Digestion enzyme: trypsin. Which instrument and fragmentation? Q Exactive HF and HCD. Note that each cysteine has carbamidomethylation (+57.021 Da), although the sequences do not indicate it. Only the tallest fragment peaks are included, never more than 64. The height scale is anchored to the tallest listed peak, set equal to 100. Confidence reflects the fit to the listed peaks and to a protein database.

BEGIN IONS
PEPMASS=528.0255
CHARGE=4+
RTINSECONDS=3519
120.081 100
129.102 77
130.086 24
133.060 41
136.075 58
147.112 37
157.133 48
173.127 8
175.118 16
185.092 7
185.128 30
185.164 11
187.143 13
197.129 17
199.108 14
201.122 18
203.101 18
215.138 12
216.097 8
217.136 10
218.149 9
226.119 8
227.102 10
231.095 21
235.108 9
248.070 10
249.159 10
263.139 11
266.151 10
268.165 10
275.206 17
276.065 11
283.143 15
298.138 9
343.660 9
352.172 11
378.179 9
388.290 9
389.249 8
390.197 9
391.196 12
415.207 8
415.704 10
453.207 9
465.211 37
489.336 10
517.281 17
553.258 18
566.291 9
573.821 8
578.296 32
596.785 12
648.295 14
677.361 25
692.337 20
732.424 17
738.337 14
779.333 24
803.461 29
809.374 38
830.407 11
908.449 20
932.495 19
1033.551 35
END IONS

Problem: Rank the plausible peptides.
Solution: FDKEQMIALTEANETLKK (99%)

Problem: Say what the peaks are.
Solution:
- Imm-F, 120.081
- y1-18, 129.102
- y1, 147.112
- y9, 1033.551
- y7, 803.461
- b6, 779.333
- y1-17, 130.086
- y8, 932.495
- y2, 275.206
- y6, 732.424
- y9^2, 517.281
- b5, 648.295
- b3, 391.196
- y4, 489.336
- y3, 388.290
- a2, 235.108
- y10^2, 573.821